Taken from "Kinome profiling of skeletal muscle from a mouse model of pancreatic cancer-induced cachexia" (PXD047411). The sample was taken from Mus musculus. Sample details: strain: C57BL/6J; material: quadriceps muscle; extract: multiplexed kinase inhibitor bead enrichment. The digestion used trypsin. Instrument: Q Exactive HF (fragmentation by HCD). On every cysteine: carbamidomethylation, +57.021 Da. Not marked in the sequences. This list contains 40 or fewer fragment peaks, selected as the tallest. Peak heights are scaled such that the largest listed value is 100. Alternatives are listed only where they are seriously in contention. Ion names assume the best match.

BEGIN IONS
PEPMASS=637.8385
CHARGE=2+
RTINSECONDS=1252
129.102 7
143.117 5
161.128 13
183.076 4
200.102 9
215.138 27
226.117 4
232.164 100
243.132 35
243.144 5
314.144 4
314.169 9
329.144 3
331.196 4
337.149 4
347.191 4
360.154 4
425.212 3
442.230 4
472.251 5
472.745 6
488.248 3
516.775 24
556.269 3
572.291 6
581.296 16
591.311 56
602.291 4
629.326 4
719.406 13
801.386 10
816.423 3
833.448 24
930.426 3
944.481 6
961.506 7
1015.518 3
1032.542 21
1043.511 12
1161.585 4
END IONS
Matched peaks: no ion series assigned
Likeliest peptide: no confident match
Neutral mass: 1273.662 Da